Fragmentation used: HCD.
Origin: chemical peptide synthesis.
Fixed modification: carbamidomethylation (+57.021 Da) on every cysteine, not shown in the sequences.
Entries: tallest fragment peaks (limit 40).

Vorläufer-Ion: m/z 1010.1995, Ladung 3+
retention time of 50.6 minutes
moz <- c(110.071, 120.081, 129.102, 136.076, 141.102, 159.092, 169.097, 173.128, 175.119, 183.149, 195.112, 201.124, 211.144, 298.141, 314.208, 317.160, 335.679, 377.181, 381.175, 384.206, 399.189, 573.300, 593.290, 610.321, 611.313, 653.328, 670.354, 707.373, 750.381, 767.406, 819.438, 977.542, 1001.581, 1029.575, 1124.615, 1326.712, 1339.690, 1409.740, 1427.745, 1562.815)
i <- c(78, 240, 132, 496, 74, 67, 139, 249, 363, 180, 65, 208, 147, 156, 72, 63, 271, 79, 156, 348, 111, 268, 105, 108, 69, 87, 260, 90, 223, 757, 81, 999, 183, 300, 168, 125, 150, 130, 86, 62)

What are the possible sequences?
SILEGYRPIPAETYVGGTFPLPPPVSDR 0.99

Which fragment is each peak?
y1: 175.119
y3: 377.181
y5: 573.300
y6: 670.354
y6^2: 335.679
y7: 767.406
y7^2: 384.206
y9: 977.542
y10: 1124.615
y13: 1339.690
b2: 201.124
b3: 314.208
b7: 819.438
b9: 1029.575
b12: 1326.712
b13: 1427.745
y6-NH3: 653.328
y7-NH3: 750.381
b13-H2O: 1409.740
a2: 173.128
a9: 1001.581
internal PA-CO: 141.102
internal PA: 169.097
internal PI-CO: 183.149
internal PP: 195.112
internal PI: 211.144
internal PAE: 298.141
internal PAET: 399.189
internal PPPVSD: 593.290
imm F: 120.081
imm Y: 136.076

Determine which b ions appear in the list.
b2, b3, b7, b9, b12 and b13.

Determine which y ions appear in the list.
y1, y3, y5, y6, y7, y9, y10 and y13.